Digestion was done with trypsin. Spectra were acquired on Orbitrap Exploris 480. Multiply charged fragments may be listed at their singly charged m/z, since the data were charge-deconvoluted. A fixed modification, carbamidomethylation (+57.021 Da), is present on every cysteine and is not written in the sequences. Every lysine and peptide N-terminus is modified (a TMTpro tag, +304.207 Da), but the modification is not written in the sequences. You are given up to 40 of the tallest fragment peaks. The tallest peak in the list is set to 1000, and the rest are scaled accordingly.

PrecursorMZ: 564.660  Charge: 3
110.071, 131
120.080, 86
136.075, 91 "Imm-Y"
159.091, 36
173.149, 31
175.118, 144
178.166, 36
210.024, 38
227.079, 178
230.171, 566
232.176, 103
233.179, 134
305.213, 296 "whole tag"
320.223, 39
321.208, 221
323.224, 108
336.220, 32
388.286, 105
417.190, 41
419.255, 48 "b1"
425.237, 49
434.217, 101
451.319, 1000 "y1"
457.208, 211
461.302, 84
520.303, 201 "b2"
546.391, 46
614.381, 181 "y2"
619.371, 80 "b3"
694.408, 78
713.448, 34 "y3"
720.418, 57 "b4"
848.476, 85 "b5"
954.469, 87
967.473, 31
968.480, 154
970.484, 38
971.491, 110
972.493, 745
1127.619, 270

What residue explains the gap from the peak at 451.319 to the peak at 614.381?
The gap amounts to 163.062; the matching residue is tyrosine (Y) at residue mass 163.063.

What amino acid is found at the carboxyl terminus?
Lysine [K].

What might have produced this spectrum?
NTVTQMVYK
Probability: 0.99

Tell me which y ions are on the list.
y1, y2 and y3.